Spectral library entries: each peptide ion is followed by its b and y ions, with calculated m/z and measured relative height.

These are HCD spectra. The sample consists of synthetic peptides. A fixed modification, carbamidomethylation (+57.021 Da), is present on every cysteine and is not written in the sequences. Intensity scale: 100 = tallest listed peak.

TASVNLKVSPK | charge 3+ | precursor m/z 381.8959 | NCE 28
add_peak(147.113, 50.0) "y1"
add_peak(173.092, 44.0) "b2"
add_peak(244.166, 33.0) "y2"
add_peak(331.198, 29.0) "y3"
add_peak(336.226, 3.0) "y6++"
add_peak(393.248, 41.0) "y7++"
add_peak(430.266, 25.0) "y4"
add_peak(442.782, 35.0) "y8++"
add_peak(486.298, 100.0) "y9++"
add_peak(521.816, 46.0) "y10++"
add_peak(558.361, 41.0) "y5"
add_peak(671.445, 30.0) "y6"
add_peak(785.488, 82.0) "y7"
add_peak(884.556, 6.0) "y8"

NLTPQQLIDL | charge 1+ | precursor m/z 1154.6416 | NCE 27
add_peak(228.134, 5.0) "b2"
add_peak(329.182, 7.0) "b3"
add_peak(601.356, 7.0) "y5"
add_peak(682.352, 11.0) "b6"
add_peak(795.436, 27.0) "b7"
add_peak(826.467, 100.0) "y7"
add_peak(908.520, 19.0) "b8"
add_peak(927.515, 14.0) "y8"

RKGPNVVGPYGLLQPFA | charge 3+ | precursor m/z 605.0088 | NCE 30
add_peak(237.123, 23.0) "y2"
add_peak(334.176, 100.0) "y3"
add_peak(376.232, 2.0) "b7++"
add_peak(404.743, 2.0) "b8++"
add_peak(462.235, 2.0) "y4"
add_peak(534.801, 3.0) "b10++"
add_peak(553.320, 1.0) "b5"
add_peak(563.312, 40.0) "b11++"
add_peak(619.854, 74.0) "b12++"
add_peak(652.389, 6.0) "b6"
add_peak(676.396, 31.0) "b13++"
add_peak(740.425, 56.0) "b14++"
add_peak(751.457, 9.0) "b7"
add_peak(808.479, 4.0) "b8"
add_peak(1068.595, 1.0) "b10"
add_peak(1125.616, 3.0) "b11"
add_peak(1238.700, 3.0) "b12"
add_peak(1351.784, 3.0) "b13"

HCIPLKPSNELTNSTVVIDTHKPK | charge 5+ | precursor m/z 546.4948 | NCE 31
add_peak(147.113, 9.2) "y1"
add_peak(244.166, 41.5) "y2"
add_peak(254.620, 6.2) "b4++"
add_peak(255.163, 3.1) "y4++"
add_peak(298.097, 50.8) "b2"
add_peak(305.687, 15.4) "y5++"
add_peak(363.201, 4.6) "y6++"
add_peak(372.261, 15.4) "y3"
add_peak(375.210, 1.5) "b6++"
add_peak(392.866, 3.1) "b10+++"
add_peak(411.181, 89.2) "b3"
add_peak(419.743, 15.4) "y7++"
add_peak(423.736, 3.1) "b7++"
add_peak(464.243, 15.4) "b12+++"
add_peak(469.277, 38.5) "y8++"
add_peak(502.257, 1.5) "b13+++"
add_peak(508.234, 7.7) "b4"
add_peak(509.319, 6.2) "y4"
add_peak(518.811, 32.3) "y9++"
add_peak(524.274, 26.1) "b9++"
add_peak(531.268, 4.6) "b14+++"
add_peak(569.335, 24.6) "y10++"
add_peak(588.795, 100.0) "b10++"
add_peak(610.367, 18.5) "y5"
add_peak(612.851, 27.7) "y11++"
add_peak(621.318, 47.7) "b5"
add_peak(628.334, 1.5) "y17+++"
add_peak(645.337, 18.5) "b11++"
add_peak(669.872, 29.2) "y12++"
add_peak(695.861, 4.6) "b12++"
add_peak(703.383, 4.6) "y19+++"
add_peak(720.396, 36.9) "y13++"
add_peak(725.394, 33.8) "y6"
add_peak(749.413, 15.4) "b6"
add_peak(752.882, 3.1) "b13++"
add_peak(776.938, 1.5) "y14++"
add_peak(838.478, 35.4) "y7"
add_peak(861.451, 3.1) "b23+++"
add_peak(898.481, 1.5) "y16++"
add_peak(937.547, 30.8) "y8"
add_peak(1036.615, 10.8) "y9"
add_peak(1137.663, 3.1) "y10"
add_peak(1224.695, 1.5) "y11"

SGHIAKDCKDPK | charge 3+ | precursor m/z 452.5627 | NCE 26
add_peak(147.113, 7.0) "y1"
add_peak(244.166, 75.0) "y2"
add_peak(282.120, 13.0) "b3"
add_peak(395.204, 7.0) "b4"
add_peak(466.241, 3.0) "b5"
add_peak(499.248, 4.0) "b9++"
add_peak(537.784, 2.0) "y9++"
add_peak(556.761, 100.0) "b10++"
add_peak(709.363, 2.0) "b7"